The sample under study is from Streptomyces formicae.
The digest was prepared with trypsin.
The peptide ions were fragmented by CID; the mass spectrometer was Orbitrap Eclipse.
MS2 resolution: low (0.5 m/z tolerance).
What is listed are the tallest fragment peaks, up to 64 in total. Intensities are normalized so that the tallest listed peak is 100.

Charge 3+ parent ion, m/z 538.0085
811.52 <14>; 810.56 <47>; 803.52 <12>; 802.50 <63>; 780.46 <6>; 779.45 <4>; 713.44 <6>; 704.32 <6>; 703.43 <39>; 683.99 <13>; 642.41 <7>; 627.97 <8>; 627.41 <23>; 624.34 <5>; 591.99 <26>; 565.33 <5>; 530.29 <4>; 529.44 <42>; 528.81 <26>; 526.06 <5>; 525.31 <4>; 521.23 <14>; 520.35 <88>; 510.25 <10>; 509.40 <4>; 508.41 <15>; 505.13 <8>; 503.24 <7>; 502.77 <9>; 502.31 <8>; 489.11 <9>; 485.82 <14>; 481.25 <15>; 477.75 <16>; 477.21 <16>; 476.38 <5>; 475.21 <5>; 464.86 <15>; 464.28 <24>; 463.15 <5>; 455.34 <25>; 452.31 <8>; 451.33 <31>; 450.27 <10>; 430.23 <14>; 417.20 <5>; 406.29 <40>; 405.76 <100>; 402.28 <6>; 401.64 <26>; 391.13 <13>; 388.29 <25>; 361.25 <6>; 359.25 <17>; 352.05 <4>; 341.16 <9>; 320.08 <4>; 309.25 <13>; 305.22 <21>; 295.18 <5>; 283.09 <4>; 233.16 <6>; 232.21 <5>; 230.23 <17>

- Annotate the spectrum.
  - 359.25: y_3 +IAR
- 430.23: y_4 +A
- 529.44: y_5 +V
- 642.41: y_6 +I
- 713.44: y_7 +A
- 810.56: y_8 +P
- 405.76: y_8 2+
- 455.34: y_9 2+ +V
- 703.43: b_4
- 802.50: b_5 +V
- 450.27: b_6 2+ +P
- 485.82: b_7 2+ +A
- 591.99: b_9 2+ +IV
- 627.41: b_10 2+ +A
- 683.99: b_11 2+ +I
- 530.29: y_5 isotope
- 704.32: b_4 isotope
- 803.52: b_5 isotope
- 811.52: y_8 isotope

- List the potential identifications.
  1. (tmtpro)-GLLDVPAIVAIAR (confidence 0.99)

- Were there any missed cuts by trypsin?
  Count: 0.

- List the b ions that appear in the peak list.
  b4, b5, b6, b7, b9, b10 and b11.

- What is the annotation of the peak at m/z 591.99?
  m/z: 591.99 | Ion: b_9 2+ | Description: the first 9 residues (GLLDVPAIV), charge 2+